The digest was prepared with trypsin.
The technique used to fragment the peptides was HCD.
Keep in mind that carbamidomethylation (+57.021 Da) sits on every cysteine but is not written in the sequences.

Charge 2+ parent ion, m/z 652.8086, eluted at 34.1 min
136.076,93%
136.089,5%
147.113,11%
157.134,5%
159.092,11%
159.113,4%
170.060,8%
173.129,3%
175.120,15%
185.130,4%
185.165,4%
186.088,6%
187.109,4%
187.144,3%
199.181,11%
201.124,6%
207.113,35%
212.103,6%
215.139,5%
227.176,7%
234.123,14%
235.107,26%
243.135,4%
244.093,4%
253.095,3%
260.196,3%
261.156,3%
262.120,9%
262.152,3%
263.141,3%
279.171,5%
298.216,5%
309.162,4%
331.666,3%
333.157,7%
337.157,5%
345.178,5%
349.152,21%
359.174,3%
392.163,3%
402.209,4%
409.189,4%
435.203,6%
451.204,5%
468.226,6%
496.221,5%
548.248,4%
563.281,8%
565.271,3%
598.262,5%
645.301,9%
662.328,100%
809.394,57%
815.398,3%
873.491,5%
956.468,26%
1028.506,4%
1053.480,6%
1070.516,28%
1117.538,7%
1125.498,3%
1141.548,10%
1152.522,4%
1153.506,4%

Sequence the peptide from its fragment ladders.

Precursor neutral mass is 1303.603 Da (m/z 652.8086, charge state 2+).

y series, C-terminal end first, starting from the mass of water plus a proton (19.018):
y1 175.120: +156.102 = R
y? 565.271: +390.151 = an open gap
y? 662.328: +97.057 = P
y? 809.394: +147.066 = F
y? 956.468: +147.074 = F
y? 1070.516: +114.048 = N
y? 1141.548: +71.032 = A
From the last y ion up to MH+: 163.06 = Y

From a start of one proton (1.007), the b ions read from the N-terminal end:
b2 235.107: +234.100 = possibly A + Y, or F + S, or H + P
b3 349.152: +114.045 = N
b4 496.221: +147.069 = F

Reading, N- to C-terminus: YANFFP{390.151}R (unresolved stretches are given as masses).

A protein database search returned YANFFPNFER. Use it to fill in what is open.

390.151: NFE, 390.154 by calculation
Whole peptide: calculated 1303.599 Da, measured 1303.603.

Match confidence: confident
Annotation: 175.120 [y1], 565.271 [y4], 662.328 [y5], 331.666 [y5(2+)], 809.394 [y6], 956.468 [y7], 1070.516 [y8], 1141.548 [y9], 235.107 [b2], 349.152 [b3], 496.221 [b4], 548.248 [y4-NH3], 645.301 [y5-NH3], 1053.480 [y8-NH3], 207.113 [a2], 468.226 [a4], 186.088 [int. AN], 212.103 [int. PN], 234.123 [int. NF-CO], 262.120 [int. NF], 333.157 [int. ANF], 359.174 [int. FPN], 409.189 [int. NFF], 136.076 [immonium Y]